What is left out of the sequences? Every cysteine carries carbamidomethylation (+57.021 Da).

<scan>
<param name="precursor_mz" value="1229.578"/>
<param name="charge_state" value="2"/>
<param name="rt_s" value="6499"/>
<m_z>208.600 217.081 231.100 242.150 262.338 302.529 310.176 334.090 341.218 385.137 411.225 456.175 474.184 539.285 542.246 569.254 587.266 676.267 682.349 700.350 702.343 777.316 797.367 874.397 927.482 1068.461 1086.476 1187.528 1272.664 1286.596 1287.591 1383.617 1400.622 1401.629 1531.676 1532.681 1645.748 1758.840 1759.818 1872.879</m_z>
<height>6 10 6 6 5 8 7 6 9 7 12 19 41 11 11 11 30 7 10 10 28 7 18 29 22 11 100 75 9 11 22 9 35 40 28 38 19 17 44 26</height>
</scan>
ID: DTEGALLNLMNVTPDGDYQTYK, firm
Modifications: none
Ions assigned: 217.081 (b2), 231.100 (int(TE)), 242.150 (int(GAL)), 310.176 (y2), 341.218 (int(LLN)), 385.137 (b4-H2O), 411.225 (y3), 456.175 (b5-H2O), 474.184 (b5), 539.285 (y4), 569.254 (b6-H2O), 587.266 (b6), 682.349 (b7-H2O), 700.350 (b7), 702.343 (y5), 797.367 (b8-NH3), 874.397 (y7), 927.482 (b9), 1068.461 (y9-H2O), 1086.476 (y9), 1187.528 (y10), 1286.596 (y11), 1383.617 (y12-NH3), 1400.622 (y12), 1401.629 (y12+i), 1531.676 (y13), 1532.681 (y13+i)

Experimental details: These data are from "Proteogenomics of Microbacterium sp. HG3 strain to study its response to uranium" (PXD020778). This one is from Microbacterium sp. Sample details: strain: HG3. Enzyme used for proteolysis: trypsin. Data were collected on Q Exactive HF.